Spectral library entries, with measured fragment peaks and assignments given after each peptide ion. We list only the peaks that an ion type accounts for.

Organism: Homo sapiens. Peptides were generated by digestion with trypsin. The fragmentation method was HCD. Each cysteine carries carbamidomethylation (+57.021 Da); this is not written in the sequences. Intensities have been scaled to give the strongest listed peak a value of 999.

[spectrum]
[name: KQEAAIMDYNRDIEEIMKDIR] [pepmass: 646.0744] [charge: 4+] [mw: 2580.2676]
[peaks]
101.071 = 80 <immonium Q>
102.055 = 166 <immonium E>
104.053 = 161 <immonium M>
120.081 = 149 <b2-H2O²⁺>
136.075 = 170 <immonium Y>
175.119 = 139 <y1>
201.086 = 51 <EA internal>
239.150 = 79 <b2-H2O>
240.133 = 85 <b2-NH3>
257.161 = 46 <b2>
258.108 = 48 <QE internal>
272.125 = 61 <EAA internal>
288.203 = 999 <y2>
331.686 = 50 <y5²⁺>
388.229 = 53 <y6²⁺>
403.230 = 86 <y3>
528.278 = 76 <b5>
531.324 = 151 <y4>
565.622 = 57 <y13³⁺>
641.362 = 80 <b6>
641.819 = 55 <precursor-NH3⁴⁺>
642.068 = 111 <precursor-NH3⁴⁺ isotope>
662.365 = 220 <y5>
718.337 = 54 <b12²⁺>
765.365 = 84 <b19³⁺>
839.399 = 84 <b14²⁺>
847.928 = 76 <y13²⁺>
887.425 = 45 <b8>
903.918 = 178 <b15²⁺>
905.440 = 140 <y14²⁺>
970.962 = 237 <y15²⁺>
1027.505 = 93 <y16²⁺>
1063.031 = 60 <y17²⁺>
1098.550 = 53 <y18²⁺>
Estimated confidence: 0.99